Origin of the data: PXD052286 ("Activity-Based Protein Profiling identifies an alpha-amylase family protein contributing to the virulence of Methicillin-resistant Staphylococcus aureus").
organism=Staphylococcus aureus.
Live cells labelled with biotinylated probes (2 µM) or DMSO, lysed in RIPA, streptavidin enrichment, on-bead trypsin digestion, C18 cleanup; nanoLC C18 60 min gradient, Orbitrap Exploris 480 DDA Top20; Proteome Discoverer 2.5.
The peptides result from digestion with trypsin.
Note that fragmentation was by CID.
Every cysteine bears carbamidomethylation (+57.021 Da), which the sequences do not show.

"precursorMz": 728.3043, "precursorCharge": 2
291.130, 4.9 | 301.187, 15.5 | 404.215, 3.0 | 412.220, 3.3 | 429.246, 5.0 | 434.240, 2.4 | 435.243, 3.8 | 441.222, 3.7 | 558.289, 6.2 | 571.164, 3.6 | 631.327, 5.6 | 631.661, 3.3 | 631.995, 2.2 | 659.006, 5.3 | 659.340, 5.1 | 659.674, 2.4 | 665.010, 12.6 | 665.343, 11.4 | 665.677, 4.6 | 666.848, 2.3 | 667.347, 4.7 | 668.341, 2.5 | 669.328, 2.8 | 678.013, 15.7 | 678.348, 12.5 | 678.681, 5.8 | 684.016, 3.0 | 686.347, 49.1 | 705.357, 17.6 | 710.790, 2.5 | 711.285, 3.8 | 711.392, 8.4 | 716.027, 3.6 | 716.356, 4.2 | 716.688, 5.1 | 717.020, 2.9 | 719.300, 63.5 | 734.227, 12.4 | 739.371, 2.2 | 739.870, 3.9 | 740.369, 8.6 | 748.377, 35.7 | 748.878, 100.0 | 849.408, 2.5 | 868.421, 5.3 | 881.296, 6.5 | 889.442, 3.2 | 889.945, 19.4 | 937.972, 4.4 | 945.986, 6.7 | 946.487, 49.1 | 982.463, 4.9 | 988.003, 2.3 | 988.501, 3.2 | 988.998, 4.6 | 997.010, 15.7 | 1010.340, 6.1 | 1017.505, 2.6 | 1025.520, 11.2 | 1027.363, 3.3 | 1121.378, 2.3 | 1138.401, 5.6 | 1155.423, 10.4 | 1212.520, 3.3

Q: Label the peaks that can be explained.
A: y3 at 301.187 | y4-NH3 at 412.220 | y4 at 429.246 | y5 at 558.289 | b5-NH3 at 571.164 | y6 at 705.357 | prec-H2O^2 at 719.300 | b6-NH3 at 734.227 | y7 at 868.421 | b7-NH3 at 881.296 | y8 at 982.463 | b8-NH3 at 1010.340 | b8 at 1027.363 | b9-NH3 at 1138.401 | b9 at 1155.423 | y10 at 1212.520

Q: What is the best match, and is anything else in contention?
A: {"QDDDNYFEQPGK": 0.99}

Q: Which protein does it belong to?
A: Catalase-like protein (katB, Q9L4S2), residues 421 to 432; the same sequence is also encoded elsewhere (other genes: 7).

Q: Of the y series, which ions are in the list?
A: y3, y4, y5, y6, y7, y8 and y10.

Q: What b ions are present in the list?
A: b8 and b9.